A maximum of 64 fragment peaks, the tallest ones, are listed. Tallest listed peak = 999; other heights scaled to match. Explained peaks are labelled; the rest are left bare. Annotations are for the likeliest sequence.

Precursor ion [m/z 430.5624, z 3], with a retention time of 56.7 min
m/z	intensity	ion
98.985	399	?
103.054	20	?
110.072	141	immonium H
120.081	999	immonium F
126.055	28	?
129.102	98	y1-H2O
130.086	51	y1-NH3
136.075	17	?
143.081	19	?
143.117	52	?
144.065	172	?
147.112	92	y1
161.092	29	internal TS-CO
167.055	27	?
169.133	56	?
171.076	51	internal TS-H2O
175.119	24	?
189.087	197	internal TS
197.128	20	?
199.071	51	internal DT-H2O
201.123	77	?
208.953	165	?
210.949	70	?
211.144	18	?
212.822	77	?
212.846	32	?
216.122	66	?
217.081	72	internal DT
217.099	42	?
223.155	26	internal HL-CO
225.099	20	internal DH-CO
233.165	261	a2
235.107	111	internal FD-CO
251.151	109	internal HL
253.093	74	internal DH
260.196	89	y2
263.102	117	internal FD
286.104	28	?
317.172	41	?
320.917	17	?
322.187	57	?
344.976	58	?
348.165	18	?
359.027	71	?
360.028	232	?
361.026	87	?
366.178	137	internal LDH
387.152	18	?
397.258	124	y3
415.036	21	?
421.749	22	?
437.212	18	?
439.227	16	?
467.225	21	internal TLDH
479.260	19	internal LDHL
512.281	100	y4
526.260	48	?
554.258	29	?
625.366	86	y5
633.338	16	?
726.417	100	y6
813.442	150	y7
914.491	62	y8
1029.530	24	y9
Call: LFDTSTLDHLK
Probability: 0.99
Calculated mass: 1288.6663 Da; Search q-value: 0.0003; Observed mass: 1288.665 Da; Residues the ladder does not order: L1-F2

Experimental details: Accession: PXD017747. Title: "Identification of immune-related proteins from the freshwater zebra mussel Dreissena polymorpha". The sample analysed here came from Dreissena polymorpha. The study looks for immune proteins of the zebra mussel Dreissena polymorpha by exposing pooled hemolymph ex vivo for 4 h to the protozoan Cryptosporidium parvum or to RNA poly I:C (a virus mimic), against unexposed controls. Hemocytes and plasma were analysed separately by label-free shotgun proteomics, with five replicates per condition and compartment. The peptides result from digestion with trypsin. Spectra were acquired on Q Exactive HF.